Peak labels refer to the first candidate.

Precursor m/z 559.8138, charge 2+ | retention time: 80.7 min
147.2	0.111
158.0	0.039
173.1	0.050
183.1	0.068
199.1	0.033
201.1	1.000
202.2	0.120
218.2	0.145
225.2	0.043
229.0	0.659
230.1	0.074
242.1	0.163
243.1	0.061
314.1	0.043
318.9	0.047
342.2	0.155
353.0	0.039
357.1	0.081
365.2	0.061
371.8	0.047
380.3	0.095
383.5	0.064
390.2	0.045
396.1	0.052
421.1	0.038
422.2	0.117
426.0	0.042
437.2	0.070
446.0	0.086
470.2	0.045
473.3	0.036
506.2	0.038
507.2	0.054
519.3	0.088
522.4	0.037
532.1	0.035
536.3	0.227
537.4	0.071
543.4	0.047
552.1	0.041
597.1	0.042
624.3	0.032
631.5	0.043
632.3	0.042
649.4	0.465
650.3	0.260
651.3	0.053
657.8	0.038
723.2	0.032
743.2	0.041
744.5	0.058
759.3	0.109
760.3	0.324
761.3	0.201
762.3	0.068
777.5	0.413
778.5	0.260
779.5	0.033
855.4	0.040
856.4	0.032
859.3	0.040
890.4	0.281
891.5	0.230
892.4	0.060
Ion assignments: y1 147.2, y2 218.2, y3 365.2, y4 422.2, y5 536.3, y6 649.4, y7 777.5, y8 890.4, y8(2+) 446.0, b2 229.0, b3 342.2, b4 470.2, y5-NH3 519.3, a2 201.1, y5+i 537.4, y6+i 650.3, y7+i 778.5
Candidate: DLLQLNGFAK 99%
Modifications: none
Calculated monoisotopic mass: 1117.6132 Da
Share of listed intensity explained: 59%
Bonds covered: 8 of 9
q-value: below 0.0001
Protein: DNA ligase (ligA, D6GSC4)
Residues: 479-488

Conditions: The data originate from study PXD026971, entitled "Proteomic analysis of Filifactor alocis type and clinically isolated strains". organism=Filifactor alocis. The sample: material: cells; medium: fastidious anaerobe agar; time: 3 days; extract: tryptic digest (PreOmics iST). The peptides result from digestion with trypsin. Fragment spectra were generated by HCD and measured on Orbitrap Fusion. Expect fragment mass errors of up to 0.5 m/z.